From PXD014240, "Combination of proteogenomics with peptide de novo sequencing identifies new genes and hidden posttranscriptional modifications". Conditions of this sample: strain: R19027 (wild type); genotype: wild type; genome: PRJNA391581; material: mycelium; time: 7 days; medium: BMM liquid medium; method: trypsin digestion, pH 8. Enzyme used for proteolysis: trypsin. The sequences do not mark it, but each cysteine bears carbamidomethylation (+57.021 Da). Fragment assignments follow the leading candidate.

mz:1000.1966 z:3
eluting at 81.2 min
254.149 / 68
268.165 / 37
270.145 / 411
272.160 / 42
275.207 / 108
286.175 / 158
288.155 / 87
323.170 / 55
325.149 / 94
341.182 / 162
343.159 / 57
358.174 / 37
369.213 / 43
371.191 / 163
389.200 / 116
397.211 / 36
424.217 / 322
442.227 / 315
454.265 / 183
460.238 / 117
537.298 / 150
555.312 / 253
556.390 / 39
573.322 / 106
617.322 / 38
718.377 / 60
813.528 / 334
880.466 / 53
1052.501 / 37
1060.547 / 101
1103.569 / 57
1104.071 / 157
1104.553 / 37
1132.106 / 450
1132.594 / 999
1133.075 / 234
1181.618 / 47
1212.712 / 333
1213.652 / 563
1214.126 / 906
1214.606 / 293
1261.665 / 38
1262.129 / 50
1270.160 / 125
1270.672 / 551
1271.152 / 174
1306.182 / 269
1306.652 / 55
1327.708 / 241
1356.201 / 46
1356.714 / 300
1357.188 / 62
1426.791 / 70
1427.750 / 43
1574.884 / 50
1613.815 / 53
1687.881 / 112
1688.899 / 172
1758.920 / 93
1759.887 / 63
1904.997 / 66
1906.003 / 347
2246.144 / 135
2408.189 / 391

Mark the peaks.
y21++ at 1132.106, b3-H2O+ at 270.145, y22-H2O+ at 2408.189, y17+ at 1906.003, y7+ at 813.528, y11+ at 1212.712, b5-H2O+ at 442.227, b6-H2O+ at 555.312, y12+ at 1327.708, b4-H2O+ at 371.191, int. TAL at 286.175, y21-NH3+ at 2246.144, y23++ at 1270.160, b5+ at 460.238, b4+ at 389.200, y15+ at 1687.881, y2+ at 275.207, b6+ at 573.322, y16+ at 1758.920, b3+ at 288.155, y13+ at 1426.791, int. VTA-H2O at 254.149, b7-H2O+ at 718.377, y20++ at 1103.569, b24-NH3++ at 1262.129, y25++ at 1356.201, int. VTA at 272.160, y5+ at 556.390, y23-NH3++ at 1261.665, int. TAL-H2O at 268.165

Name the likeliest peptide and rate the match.
TSVTALYGSNVFANFVDNVADRTPALKK
Confidence: very high

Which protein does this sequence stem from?
tyrosinase (SMACR_01459, A0A8S8ZTB1), residues 470 to 497.

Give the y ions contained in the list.
y2, y5, y7, y11, y12, y13, y15, y16, y17, y20, y21, y23 and y25.

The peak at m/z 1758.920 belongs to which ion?
m/z 1758.920, ion y16+, the last 16 residues (ANFVDNVADRTPALKK), charge 1+.

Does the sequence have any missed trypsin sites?
2 in total, after R22 and K27.